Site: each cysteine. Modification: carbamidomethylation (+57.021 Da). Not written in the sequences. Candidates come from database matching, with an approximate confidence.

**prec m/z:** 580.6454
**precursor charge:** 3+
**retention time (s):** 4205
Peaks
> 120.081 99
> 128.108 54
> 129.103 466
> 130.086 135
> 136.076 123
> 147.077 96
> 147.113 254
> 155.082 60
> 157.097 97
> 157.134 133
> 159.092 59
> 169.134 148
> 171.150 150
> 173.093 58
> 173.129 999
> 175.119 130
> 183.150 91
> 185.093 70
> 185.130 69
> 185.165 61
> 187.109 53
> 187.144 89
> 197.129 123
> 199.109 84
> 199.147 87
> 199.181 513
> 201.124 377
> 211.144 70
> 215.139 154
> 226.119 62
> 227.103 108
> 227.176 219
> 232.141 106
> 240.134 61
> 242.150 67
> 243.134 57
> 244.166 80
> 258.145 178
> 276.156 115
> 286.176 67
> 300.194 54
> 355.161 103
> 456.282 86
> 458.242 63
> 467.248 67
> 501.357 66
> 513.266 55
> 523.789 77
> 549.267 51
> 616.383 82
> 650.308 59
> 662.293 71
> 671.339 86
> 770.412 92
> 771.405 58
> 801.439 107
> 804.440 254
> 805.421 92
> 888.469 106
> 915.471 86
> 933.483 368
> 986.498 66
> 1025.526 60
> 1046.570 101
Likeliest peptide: TVVVSTQHSPDVTLEK
Conf.: high
Close rivals: none close
Calculated monoisotopic mass: 1738.9101 Da | Intensity explained: 38% | From protein: Probable S-adenosylmethionine synthase 1 (sams-1, O17680) | Location: 189-204 | Cleavage: one end was not made by the enzyme | Order not fixed by the main ion series: T1-V2, S5-Q7, P10-L14
Peak assignments: 147.11 y1, 276.16 y2, 801.44 y7, 888.47 y8, 1025.53 y9, 513.27 y9++, 671.34 y12++, 770.41 y14++, 201.12 b2, 300.19 b3, 129.10 y1-H2O, 130.09 y1-NH3, 258.15 y2-H2O, 286.18 y5-H2O++, 173.13 a2

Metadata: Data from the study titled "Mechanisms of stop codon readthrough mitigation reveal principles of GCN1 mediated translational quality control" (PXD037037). Organisms in this study: Caenorhabditis elegans and Homo sapiens. Digestion enzyme: trypsin. The instrument was Q Exactive HF, and the fragmentation method was HCD.